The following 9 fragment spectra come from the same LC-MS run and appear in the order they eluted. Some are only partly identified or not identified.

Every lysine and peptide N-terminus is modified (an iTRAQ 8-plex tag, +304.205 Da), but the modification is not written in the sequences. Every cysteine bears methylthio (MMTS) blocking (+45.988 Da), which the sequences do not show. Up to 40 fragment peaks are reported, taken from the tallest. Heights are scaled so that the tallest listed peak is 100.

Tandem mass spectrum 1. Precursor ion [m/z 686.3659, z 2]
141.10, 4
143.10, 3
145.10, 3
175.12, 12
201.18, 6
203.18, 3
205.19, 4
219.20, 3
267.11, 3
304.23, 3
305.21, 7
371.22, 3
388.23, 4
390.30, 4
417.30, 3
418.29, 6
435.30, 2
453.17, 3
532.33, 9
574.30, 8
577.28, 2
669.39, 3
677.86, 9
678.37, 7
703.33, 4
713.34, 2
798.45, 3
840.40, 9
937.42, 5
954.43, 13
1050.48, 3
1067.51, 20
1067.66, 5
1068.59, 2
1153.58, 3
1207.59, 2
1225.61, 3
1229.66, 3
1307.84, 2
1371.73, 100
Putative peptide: INHEGEVNR, probability 99%
Observed mass: 1370.717 Da
Ion assignments: y_1 at 175.12, y_3 at 388.23, a_1 at 390.30, b_1 at 418.29, internal HEGE at 453.17, b_2 at 532.33, y_5 at 574.30, b_3 at 669.39, precursor-NH3 2+ at 677.86, y_6 at 703.33, b_4 at 798.45, y_7 at 840.40, y_8-NH3 at 937.42, y_8 at 954.43, precursor at 1371.73

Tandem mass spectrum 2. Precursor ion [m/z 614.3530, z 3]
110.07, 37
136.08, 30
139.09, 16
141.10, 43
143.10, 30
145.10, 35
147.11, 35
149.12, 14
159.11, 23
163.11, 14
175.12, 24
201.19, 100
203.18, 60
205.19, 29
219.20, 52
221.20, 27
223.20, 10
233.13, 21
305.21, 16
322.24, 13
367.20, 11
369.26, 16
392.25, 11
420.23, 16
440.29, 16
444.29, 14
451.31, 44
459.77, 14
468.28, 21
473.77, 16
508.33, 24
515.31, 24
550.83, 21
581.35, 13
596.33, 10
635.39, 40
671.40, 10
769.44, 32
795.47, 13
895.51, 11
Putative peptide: RPQPYPYPSK, probability 90%
Observed mass: 1840.037 Da
Ion assignments: Y immonium at 136.08, b_4 2+ at 392.25, y_1 at 451.31, b_5 2+ at 473.77, y_3 at 635.39, y_5 at 895.51

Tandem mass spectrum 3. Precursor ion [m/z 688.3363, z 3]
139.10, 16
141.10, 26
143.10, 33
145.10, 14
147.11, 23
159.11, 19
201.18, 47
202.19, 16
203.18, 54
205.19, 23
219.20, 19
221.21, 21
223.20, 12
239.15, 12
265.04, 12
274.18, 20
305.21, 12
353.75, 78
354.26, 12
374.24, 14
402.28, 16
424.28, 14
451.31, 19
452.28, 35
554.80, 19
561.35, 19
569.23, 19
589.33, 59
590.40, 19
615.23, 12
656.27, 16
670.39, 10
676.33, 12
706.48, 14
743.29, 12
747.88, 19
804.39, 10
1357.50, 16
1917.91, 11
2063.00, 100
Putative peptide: CDSSPDSAEDVRK, probability 90%
Observed mass: 2061.987 Da
Ion assignments: cleaved tag at 305.21, y_3 2+ at 353.75, y_1 at 451.31, y_7 2+ at 554.80, b_2 at 569.23, y_2-NH3 at 590.40, b_3 at 656.27, y_3 at 706.48, b_4 at 743.29, y_11 2+ at 747.88, b_10 at 1357.50

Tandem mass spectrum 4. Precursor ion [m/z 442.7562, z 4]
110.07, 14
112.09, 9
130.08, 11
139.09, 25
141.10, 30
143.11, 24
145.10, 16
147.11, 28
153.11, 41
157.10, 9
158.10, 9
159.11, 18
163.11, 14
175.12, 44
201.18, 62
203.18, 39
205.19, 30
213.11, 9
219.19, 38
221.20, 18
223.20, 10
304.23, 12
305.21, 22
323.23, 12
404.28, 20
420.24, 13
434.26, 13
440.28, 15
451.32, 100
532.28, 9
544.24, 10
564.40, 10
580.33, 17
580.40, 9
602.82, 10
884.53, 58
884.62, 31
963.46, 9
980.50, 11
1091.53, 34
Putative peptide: DEREEQLIK, probability 99%
Observed mass: 1766.996 Da
Ion assignments: R-NH3 immonium at 112.09, cleaved tag at 305.21, b_1 at 420.24, y_1 at 451.32, y_2 at 564.40, b_5 at 963.46, b_6 at 1091.53

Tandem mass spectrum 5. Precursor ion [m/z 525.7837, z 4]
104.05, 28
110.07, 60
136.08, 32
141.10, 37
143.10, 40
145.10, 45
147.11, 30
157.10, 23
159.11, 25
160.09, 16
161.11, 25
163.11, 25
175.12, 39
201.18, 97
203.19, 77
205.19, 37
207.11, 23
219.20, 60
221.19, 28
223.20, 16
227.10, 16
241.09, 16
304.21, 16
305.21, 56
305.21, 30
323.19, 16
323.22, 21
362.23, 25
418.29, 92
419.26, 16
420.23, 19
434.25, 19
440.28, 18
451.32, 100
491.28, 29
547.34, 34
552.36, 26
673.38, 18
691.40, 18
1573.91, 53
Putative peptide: LESGM[Oxidation]QNMSIHTK, probability 50%; LESGMQNM[Oxidation]SIHTK, probability 40%
Positional isomers that this scan does not fully resolve.
Observed mass: 2099.106 Da
Ion assignments for the leading candidate: M immonium at 104.05, H immonium at 110.07, cleaved tag at 305.21, b_1 at 418.29, y_1 at 451.32, b_2 at 547.34, y_2 at 552.36, b_4-H2O at 673.38, b_4 at 691.40

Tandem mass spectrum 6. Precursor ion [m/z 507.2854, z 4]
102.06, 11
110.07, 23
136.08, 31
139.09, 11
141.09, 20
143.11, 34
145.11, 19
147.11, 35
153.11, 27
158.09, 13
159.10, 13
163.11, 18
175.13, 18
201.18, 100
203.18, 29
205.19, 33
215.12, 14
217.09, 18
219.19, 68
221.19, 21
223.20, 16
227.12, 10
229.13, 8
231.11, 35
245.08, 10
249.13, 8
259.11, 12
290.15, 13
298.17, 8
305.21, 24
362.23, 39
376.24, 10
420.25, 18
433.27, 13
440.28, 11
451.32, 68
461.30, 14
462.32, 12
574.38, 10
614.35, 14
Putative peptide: GVLHQFSGTETNK, probability 90%
Observed mass: 2025.112 Da
Ion assignments: E immonium at 102.06, H immonium at 110.07, b_1 at 362.23, y_1 at 451.32, b_2 at 461.30, b_3 at 574.38

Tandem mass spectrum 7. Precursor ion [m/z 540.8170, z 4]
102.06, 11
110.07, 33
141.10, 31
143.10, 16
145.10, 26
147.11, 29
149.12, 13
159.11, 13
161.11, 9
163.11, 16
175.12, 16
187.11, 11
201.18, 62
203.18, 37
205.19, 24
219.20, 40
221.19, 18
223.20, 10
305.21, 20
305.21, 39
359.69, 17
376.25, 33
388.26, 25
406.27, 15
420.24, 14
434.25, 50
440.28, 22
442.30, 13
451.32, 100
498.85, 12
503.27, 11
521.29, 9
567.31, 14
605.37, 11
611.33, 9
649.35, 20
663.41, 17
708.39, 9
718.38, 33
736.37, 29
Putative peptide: ESQSVEEALKK, probability 99%
Observed mass: 2159.239 Da
Ion assignments: E immonium at 102.06, cleaved tag at 305.21, a_1 at 406.27, b_1 at 434.25, y_1 at 451.32, y_3 2+ at 498.85, b_2-H2O at 503.27, b_2 at 521.29, b_3 at 649.35, y_6 2+ at 663.41, b_4-H2O at 718.38, b_4 at 736.37

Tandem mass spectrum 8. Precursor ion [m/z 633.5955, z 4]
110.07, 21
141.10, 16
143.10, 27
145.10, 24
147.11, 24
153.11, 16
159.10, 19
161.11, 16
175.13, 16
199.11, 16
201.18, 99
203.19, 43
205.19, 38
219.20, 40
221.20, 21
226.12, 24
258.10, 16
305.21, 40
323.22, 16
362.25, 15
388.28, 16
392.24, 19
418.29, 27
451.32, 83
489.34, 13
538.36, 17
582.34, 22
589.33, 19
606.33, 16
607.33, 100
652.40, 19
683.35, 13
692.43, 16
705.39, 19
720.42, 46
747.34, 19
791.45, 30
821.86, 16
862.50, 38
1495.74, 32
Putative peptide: SGTGIAAMSVMRPEQIM[Oxidation]K, probability 60%; SGTGIAAMSVM[Oxidation]RPEQIMK, probability 20%; SGTGIAAM[Oxidation]SVMRPEQIMK, probability 10%
Positional isomers that this scan does not fully resolve.
Observed mass: 2530.353 Da
Ion assignments for the leading candidate: cleaved tag at 305.21, b_1 at 392.24, y_1 at 451.32, b_4-H2O at 589.33, b_4 at 607.33, b_5 at 720.42, b_6 at 791.45, b_7 at 862.50

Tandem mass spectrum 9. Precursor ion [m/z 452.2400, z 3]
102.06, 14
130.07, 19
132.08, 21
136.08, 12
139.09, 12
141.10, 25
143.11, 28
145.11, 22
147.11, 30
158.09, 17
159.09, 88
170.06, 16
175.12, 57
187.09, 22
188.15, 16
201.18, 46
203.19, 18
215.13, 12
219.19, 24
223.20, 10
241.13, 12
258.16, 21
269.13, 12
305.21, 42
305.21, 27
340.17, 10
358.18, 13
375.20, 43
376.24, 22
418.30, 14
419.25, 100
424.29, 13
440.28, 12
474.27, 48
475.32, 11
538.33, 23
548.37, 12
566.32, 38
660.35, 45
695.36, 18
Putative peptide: NFEWVAER, probability 99%
Observed mass: 1353.698 Da
Ion assignments: E immonium at 102.06, y_1-NH3 at 158.09, W immonium at 159.09, y_1 at 175.12, y_3 at 375.20, b_1 at 419.25, y_4 at 474.27, a_2 at 538.33, b_2 at 566.32, y_5 at 660.35, b_3 at 695.36

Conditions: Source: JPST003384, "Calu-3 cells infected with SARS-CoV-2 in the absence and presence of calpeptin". Sample source (organism): Homo sapiens. The study examines how the proteome of the human lung adenocarcinoma cell line Calu-3 changes on SARS-CoV-2 infection. Infection was done with and without calpeptin, a cysteine protease inhibitor that acts on the viral protease Mpro and on host cathepsin L and calpain. Each sample was fractionated, apparently by cation exchange, and the fractions were analysed by LC-MS/MS. Proteins were proteolysed with trypsin. The experiment used TripleTOF 5600 as its mass spectrometer.